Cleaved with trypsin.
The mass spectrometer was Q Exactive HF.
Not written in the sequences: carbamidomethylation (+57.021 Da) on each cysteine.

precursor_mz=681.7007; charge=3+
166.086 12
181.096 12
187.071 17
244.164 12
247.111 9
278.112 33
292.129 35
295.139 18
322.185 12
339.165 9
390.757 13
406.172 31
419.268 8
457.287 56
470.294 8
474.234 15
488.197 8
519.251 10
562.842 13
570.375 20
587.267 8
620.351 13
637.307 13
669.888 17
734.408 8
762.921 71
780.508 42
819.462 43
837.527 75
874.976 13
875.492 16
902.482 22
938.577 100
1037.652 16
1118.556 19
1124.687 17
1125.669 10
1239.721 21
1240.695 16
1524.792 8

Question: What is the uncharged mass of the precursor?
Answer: Result 2042.080 Da; calc: (m/z − 1.00728) × 3.

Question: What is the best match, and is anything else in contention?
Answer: GGYQIGEVDSVTGPLIGRPK, 99%

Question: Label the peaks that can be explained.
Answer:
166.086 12 ?
181.096 12 ?
187.071 17 GE internal
244.164 12 y(2)
247.111 9 ?
278.112 33 b(3)
292.129 35 YQ internal
295.139 18 ?
322.185 12 ?
339.165 9 ?
390.757 13 y(7) 2+
406.172 31 b(4)
419.268 8 y(8) 2+
457.287 56 y(4)
470.294 8 ?
474.234 15 ?
488.197 8 ?
519.251 10 b(5)
562.842 13 y(11) 2+
570.375 20 y(5)
587.267 8 ?
620.351 13 y(12) 2+
637.307 13 ?
669.888 17 y(13) 2+
734.408 8 y(14) 2+
762.921 71 y(15) 2+
780.508 42 y(7)
819.462 43 y(16) 2+
837.527 75 y(8)
874.976 13 y(17)-NH3 2+
875.492 16 ?
902.482 22 ?
938.577 100 y(9)
1037.652 16 y(10)
1118.556 19 ?
1124.687 17 ?
1125.669 10 ?
1239.721 21 ?
1240.695 16 ?
1524.792 8 ?